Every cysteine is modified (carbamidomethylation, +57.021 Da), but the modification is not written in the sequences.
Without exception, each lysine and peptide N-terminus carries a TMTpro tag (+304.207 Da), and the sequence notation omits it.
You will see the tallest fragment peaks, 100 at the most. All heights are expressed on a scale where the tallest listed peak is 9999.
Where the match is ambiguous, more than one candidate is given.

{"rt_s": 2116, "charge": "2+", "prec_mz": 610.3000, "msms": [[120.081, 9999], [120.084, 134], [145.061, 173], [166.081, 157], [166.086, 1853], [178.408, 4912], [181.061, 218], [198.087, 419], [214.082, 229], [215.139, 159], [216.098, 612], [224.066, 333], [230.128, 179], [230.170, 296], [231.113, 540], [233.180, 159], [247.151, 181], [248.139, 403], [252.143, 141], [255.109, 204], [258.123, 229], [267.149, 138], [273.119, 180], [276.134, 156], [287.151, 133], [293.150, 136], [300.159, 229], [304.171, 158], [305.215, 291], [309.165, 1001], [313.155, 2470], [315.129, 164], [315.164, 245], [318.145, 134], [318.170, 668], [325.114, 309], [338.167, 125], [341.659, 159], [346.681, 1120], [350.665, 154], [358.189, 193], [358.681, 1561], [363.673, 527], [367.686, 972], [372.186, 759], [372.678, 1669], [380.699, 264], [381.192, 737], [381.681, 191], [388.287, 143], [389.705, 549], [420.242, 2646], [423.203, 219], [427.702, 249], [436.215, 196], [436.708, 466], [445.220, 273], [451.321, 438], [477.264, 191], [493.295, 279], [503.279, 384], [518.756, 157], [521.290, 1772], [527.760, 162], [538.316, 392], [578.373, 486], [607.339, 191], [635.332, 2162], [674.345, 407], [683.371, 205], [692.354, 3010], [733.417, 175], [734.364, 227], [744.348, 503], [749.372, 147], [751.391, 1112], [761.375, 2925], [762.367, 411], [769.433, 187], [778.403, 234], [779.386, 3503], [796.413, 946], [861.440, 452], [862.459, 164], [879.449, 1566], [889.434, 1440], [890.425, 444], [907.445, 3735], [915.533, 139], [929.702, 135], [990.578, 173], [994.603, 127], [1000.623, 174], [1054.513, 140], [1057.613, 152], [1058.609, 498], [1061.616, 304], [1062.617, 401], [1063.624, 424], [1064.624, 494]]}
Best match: DTNGSQFF (99%)
Elemental formula: C48[13C]7H79N11[15N]2O18; Monoisotopic mass: 1218.5842 Da; Precursor error: +1.1 ppm; Matched intensity: 59%; Cleavages seen: 7 of 7; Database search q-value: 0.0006; Peptide ends: one end was not made by the enzyme
Peak annotations: 120.081 F immonium, 145.061 int(GS), 166.086 y1, 198.087 int(TN-H2O), 216.098 int(TN), 248.139 int(QF-CO), 255.109 int(TNG-H2O), 273.119 int(TNG), 276.134 int(QF), 305.215 cleaved tag, 313.155 y2, 420.242 b1, 423.203 y3-H2O, 493.295 a2, 503.279 b2-H2O, 521.290 b2, 607.339 a3, 635.332 b3, 674.345 b4-H2O, 692.354 b4, 751.391 a5, 761.375 b5-H2O, 779.386 b5, 879.449 a6, 889.434 b6-H2O, 890.425 b6-NH3, 907.445 b6, 1054.513 b7

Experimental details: Species sampled: Homo sapiens. Proteins were digested with trypsin. These are HCD spectra acquired on Orbitrap Fusion Lumos.